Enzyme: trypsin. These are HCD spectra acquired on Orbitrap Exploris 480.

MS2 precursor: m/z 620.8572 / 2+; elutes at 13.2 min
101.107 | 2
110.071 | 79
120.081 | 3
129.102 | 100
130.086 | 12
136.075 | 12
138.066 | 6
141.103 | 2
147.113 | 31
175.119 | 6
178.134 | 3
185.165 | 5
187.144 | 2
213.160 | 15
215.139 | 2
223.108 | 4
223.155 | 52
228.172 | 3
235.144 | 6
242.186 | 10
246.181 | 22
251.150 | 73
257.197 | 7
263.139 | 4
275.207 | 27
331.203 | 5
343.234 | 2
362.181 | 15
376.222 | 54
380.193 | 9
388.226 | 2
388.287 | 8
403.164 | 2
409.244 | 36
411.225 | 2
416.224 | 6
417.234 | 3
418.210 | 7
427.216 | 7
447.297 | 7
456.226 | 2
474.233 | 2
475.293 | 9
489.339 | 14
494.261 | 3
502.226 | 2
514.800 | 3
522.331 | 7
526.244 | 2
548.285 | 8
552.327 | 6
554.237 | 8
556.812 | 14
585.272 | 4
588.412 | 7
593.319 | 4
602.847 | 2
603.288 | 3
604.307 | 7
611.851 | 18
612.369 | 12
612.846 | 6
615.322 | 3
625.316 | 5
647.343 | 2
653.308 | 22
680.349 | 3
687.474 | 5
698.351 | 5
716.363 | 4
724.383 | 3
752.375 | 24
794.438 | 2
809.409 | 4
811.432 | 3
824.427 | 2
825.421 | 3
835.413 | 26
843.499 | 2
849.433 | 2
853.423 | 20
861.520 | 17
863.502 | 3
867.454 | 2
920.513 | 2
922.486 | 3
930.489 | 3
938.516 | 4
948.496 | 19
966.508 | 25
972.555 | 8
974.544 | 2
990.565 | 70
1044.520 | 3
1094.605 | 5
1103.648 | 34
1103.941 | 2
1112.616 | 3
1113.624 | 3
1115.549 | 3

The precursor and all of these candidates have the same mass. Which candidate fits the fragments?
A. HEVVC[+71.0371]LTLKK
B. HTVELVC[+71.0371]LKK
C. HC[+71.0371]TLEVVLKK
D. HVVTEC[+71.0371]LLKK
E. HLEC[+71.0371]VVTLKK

The answer is E. Number of matched b and y ions: 11 for A, 10 for B, 10 for C, 9 for D and 19 for E.

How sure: strong
Annotated peaks:
  147.113 y1+
  275.207 y2+
  388.287 y3+
  489.339 y4+
  588.412 y5+
  687.474 y6+
  861.520 y7+
  990.565 y8+
  1103.648 y9+
  552.327 y9++
  251.150 b2+
  380.193 b3+
  554.237 b4+
  653.308 b5+
  752.375 b6+
  853.423 b7+
  427.216 b7++
  966.508 b8+
  1094.605 b9+
  129.102 y1-H2O+
  130.086 y1-NH3+
  257.197 y2-H2O+
  972.555 y8-H2O+
  362.181 b3-H2O+
  835.413 b7-H2O+
  418.210 b7-H2O++
  948.496 b8-H2O+
  223.155 a2+
  526.244 a4+
  625.316 a5+
  724.383 a6+
  938.516 a8+
  611.851 parent-H2O++
  187.144 internal-TL-CO
  215.139 internal-TL
  242.186 internal-LK
  343.234 internal-TLK
  403.164 internal-EC[+71.0371]V
  101.107 immonium K
  110.071 immonium H